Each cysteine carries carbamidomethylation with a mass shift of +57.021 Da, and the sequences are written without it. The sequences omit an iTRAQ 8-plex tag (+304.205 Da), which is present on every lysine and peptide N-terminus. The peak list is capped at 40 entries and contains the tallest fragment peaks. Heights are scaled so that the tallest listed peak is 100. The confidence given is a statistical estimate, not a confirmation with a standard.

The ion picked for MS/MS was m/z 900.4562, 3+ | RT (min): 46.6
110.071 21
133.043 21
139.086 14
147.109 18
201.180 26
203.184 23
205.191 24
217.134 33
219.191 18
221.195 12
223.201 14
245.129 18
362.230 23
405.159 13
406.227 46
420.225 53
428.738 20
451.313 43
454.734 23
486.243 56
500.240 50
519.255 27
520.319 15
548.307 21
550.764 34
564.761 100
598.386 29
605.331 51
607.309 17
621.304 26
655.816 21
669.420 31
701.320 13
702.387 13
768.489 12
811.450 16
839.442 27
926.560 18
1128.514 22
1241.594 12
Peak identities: {"Imm-H": 110.071, "Imm-C(cam)": 133.043, "int. PF-CO": 217.134, "int. PF": 245.129, "b1": 362.230, "int. CPF": 405.159, "b5++": 420.225, "y1": 451.313, "b6++": 500.240, "a2": 520.319, "b2": 548.307, "b7++": 564.761, "y2": 598.386, "b3": 605.331, "b8++": 621.304, "y3": 669.420, "b9++": 701.320, "b4": 702.387, "y4": 768.489, "a5": 811.450, "b5": 839.442, "y6": 926.560, "b7": 1128.514, "b8": 1241.594}
Shortlist:
#1 GWGPHCEICPFQGTVAFK, probability 0.99
Mods: only the fixed ones; Formula: C109[13C]14H183N31[15N]2O31S2; Calculated mass: 2698.3610 Da; Precursor error: -5.3 ppm; Explained intensity: 63%; Bonds covered: 14 of 17; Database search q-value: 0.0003

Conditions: Source organism: Capra hircus. Sample conditions: strain: Anhui white goat; material: ovary; itraq mix: prepubertal and pubertal ovaries. Digestion of the proteins employed trypsin. Recorded on Q Exactive HF.